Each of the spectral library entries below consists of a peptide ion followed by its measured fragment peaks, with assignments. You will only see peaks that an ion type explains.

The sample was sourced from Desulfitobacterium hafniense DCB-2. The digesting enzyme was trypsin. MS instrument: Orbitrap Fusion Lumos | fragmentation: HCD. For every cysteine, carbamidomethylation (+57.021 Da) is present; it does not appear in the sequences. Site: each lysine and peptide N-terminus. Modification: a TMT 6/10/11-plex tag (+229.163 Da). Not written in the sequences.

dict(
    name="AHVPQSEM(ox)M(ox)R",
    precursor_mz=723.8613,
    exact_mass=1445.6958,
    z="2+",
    msms=[(110.072, 57, "Imm-H"), (175.120, 150, "y1"), (230.171, 336, "intact tag"), (273.214, 200, "a1"), (301.209, 416, "b1"), (410.274, 291, "a2"), (438.269, 1000, "b2"), (442.196, 60, "internal PQSE"), (509.343, 341, "a3"), (537.338, 850, "b3"), (691.860, 570, "precursor-CH4SO(2+)"), (762.450, 60, "b5"), (846.381, 330, "y7-CH4SO"), (910.380, 66, "y7"), (945.450, 57, "y8-CH4SO"), (950.531, 65, "a7"), (978.525, 67, "b7"), (1082.510, 64, "y9-CH4SO")]
)
Match confidence: 99%

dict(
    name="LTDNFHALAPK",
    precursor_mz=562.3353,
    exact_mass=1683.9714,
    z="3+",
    msms=[(110.072, 798, "Imm-H"), (120.082, 191, "Imm-F"), (181.110, 39, "internal HA-CO"), (209.105, 75, "internal HA"), (230.172, 201, "intact tag"), (343.257, 58, "b1"), (376.279, 237, "y1"), (444.306, 35, "b2"), (473.332, 1000, "y2"), (479.257, 270, "b6(2+)"), (514.776, 158, "b7(2+)"), (544.370, 265, "y3"), (559.333, 325, "b3"), (645.382, 44, "a4"), (657.455, 181, "y4"), (673.377, 659, "b4"), (728.492, 175, "y5"), (792.451, 410, "a5"), (820.446, 889, "b5")]
)
Match confidence: 99%

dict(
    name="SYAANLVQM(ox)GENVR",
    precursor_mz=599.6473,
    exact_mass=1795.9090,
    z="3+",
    msms=[(136.076, 99, "Imm-Y"), (158.093, 63, "y1-NH3"), (175.120, 238, "y1"), (186.088, 59, "internal AN"), (230.171, 376, "intact tag"), (317.204, 65, "b1"), (388.233, 98, "y3"), (480.268, 158, "b2"), (523.311, 61, "a3"), (551.306, 379, "b3"), (574.297, 221, "y5"), (622.343, 427, "b4"), (657.335, 160, "y6-CH4SO"), (708.391, 120, "a5"), (721.333, 62, "y6"), (736.386, 1000, "b5"), (785.393, 411, "y7-CH4SO"), (821.477, 68, "a6"), (849.393, 85, "y7"), (849.471, 206, "b6"), (884.462, 125, "y8-CH4SO")]
)
Match confidence: 99%

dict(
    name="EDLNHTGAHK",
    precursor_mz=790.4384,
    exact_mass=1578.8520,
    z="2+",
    msms=[(110.072, 110, "Imm-H"), (230.171, 718, "intact tag"), (331.220, 96, "a1"), (359.215, 189, "b1"), (367.174, 77, "internal HTGA"), (376.278, 507, "y1"), (474.242, 1000, "b2"), (513.338, 489, "y2"), (584.376, 158, "y3"), (587.327, 204, "b3"), (641.397, 441, "y4"), (673.376, 120, "a4"), (701.371, 622, "b4"), (742.445, 528, "y5"), (781.432, 227, "precursor-H2O(2+)"), (810.435, 289, "a5"), (838.430, 338, "b5"), (879.504, 199, "y6"), (921.468, 96, "b6-H2O"), (939.478, 147, "b6"), (993.548, 170, "y7"), (996.500, 269, "b7"), (1039.542, 172, "a8"), (1067.538, 279, "b8"), (1106.632, 210, "y8"), (1176.601, 92, "a9"), (1204.598, 179, "b9"), (1221.656, 142, "y9")]
)
Match confidence: 99%

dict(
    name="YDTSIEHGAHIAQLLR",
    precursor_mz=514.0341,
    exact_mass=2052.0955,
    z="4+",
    msms=[(110.072, 956, "Imm-H"), (136.077, 113, "Imm-Y"), (175.121, 475, "y1"), (195.090, 213, "internal HG"), (200.105, 184, "internal AQ"), (230.173, 197, "intact tag"), (249.101, 145, "internal EH-H2O"), (266.127, 325, "internal HGA"), (267.112, 160, "internal EH"), (271.179, 160, "y2-NH3"), (288.206, 152, "y2"), (313.190, 160, "internal IAQ"), (324.134, 113, "internal EHG"), (393.238, 190, "b1"), (401.291, 253, "y3"), (403.188, 112, "internal HGAH"), (508.266, 649, "b2"), (512.325, 135, "y4-NH3"), (529.352, 467, "y4"), (538.273, 231, "b7(2+)"), (558.331, 177, "y10(2+)"), (566.784, 545, "b8(2+)"), (591.305, 138, "b3-H2O"), (600.389, 1000, "y5"), (602.303, 336, "b9(2+)"), (609.315, 335, "b3"), (668.353, 180, "a4"), (670.833, 123, "b10(2+)"), (678.338, 226, "b4-H2O"), (696.348, 600, "b4"), (713.474, 291, "y6"), (809.433, 154, "b5"), (850.535, 153, "y7"), (938.477, 333, "b6"), (978.594, 229, "y9")]
)
Match confidence: 99%